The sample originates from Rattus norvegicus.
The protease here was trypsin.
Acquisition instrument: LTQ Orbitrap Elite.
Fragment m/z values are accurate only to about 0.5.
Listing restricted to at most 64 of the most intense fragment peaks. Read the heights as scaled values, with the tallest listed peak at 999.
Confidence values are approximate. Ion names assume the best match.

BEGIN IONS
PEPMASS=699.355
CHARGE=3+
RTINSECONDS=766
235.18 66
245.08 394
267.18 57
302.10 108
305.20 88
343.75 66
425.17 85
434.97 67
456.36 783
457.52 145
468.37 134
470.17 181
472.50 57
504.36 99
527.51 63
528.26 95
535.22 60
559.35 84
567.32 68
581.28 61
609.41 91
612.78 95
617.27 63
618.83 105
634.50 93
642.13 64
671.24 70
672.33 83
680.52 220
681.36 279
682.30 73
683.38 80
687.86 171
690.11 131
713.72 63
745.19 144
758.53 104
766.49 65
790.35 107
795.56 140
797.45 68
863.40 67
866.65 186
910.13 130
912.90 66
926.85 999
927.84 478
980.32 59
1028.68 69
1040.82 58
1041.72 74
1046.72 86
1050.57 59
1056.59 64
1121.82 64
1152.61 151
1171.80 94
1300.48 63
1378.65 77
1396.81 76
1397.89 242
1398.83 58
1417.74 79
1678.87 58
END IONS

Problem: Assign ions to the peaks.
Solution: 245.08 b2; 434.97 y12 3+; 456.36 y4; 457.52 y4 13C; 470.17 b4; 472.50 y8 2+; 567.32 b5; 642.13 b12-H2O 2+; 680.52 b6; 681.36 y6-H2O; 682.30 y6-H2O 13C; 795.56 b7; 926.85 y17 2+; 1040.82 y9; 1056.59 b10; 1397.89 b13

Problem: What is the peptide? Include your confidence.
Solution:
* PM(ox)PQPIDSSSPFPKDPALR [95%]

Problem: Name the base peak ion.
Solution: m/z 926.85 is labelled y17 2+, which refers to the last 17 residues (PQPIDSSSPFPKDPALR), charge 2+.

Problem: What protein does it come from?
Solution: Caprin family member 2 (Caprin2, A0ABK0M449), residues 596 to 614.

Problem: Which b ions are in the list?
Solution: b2, b4, b5, b6, b7, b10 and b13.

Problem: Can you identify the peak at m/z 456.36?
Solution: The m/z 456.36 peak is y4, meaning the last 4 residues (PALR), charge 1+.